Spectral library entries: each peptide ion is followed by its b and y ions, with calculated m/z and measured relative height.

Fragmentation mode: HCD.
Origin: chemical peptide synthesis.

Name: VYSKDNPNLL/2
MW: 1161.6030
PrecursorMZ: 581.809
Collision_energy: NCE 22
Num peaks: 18
132.1019 4 y1
245.1860 18 y2
263.1390 52 b2
350.1711 5 b3
402.6980 3 b7(2+)
456.2816 14 y4
459.7194 63 b8(2+)
516.2615 82 b9(2+)
532.2745 6 y9(2+)
570.3246 2 y5
593.2930 3 b5
707.3359 19 b6
804.3887 3 b7
813.4465 6 y7
900.4785 100 y8
918.4316 52 b8
1031.5156 9 b9
1063.5419 18 y9

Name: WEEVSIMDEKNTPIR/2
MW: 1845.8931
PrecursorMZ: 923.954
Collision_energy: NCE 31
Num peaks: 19
175.1190 23 y1
316.1292 54 b2
385.2558 26 y3
445.1718 84 b3
486.3035 10 y4
544.2402 23 b4
600.3464 14 y5
652.3373 25 y11(2+)
701.8716 25 y12(2+)
728.4413 13 y6
766.3929 21 y13(2+)
830.9142 19 y14(2+)
857.4839 49 y7
972.5109 57 y8
1103.5514 96 y9
1216.6354 61 y10
1303.6675 100 y11
1402.7358 23 y12
1531.7784 11 y13

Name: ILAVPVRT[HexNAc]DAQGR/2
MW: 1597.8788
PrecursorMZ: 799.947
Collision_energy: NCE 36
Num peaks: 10
175.1190 26 y1
227.1754 56 b2
232.1404 4 y2
298.2125 69 b3
431.2361 100 y4
601.8098 22 y9(2+)
651.3441 5 y10(2+)
1168.6572 57 b9
1202.6124 16 y9
1239.6943 8 b10

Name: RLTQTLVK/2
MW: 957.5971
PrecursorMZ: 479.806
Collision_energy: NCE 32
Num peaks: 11
147.1128 55 y1
246.1812 35 y2
250.1530 2 b4(2+)
300.6768 13 b5(2+)
357.2189 3 b6(2+)
359.2653 3 y3
371.2401 5 b3
499.2987 23 b4
600.3464 77 b5
713.4304 100 b6
812.4988 50 b7